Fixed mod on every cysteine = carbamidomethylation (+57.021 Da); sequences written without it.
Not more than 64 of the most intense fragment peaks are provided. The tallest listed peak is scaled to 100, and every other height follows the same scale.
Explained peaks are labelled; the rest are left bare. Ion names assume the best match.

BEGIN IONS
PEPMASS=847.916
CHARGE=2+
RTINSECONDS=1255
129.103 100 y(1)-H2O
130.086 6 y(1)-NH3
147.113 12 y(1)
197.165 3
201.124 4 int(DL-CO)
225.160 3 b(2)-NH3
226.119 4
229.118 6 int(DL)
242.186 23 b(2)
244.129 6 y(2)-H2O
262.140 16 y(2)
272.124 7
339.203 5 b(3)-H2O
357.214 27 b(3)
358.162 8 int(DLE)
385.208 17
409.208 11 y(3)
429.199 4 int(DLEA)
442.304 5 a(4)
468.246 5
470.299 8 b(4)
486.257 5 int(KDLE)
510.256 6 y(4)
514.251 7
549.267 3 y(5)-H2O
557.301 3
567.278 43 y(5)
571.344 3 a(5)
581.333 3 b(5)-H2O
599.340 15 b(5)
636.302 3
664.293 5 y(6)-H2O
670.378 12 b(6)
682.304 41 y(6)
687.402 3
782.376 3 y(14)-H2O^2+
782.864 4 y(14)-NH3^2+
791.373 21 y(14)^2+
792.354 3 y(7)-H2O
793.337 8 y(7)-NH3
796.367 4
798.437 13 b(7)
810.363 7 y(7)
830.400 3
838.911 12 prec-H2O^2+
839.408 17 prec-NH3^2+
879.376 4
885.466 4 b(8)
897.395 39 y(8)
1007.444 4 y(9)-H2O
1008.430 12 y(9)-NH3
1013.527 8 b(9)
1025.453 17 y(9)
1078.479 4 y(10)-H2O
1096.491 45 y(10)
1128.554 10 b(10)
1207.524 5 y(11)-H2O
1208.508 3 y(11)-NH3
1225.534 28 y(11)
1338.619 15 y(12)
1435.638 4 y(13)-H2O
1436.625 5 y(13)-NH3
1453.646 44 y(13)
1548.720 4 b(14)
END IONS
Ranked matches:
* LKDLEAQSQDGTFDK | 99%
Formula: C72H115N19O28
Monoisotopic mass: 1693.8159 Da
Matched intensity: 92%
Cleavages seen: 14 of 14
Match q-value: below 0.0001
Source protein: Small ribosomal subunit protein uS2 (rpsB, Q7N8P7)
Protein positions: 114-128
Species: Photorhabdus laumondii
Neutral mass: 1693.817 Da
Stretches of unproven order: none

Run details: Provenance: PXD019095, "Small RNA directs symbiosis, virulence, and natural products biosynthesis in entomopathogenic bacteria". This sample is of Photorhabdus laumondii origin. For digestion, trypsin was used. Source instrument: Q Exactive.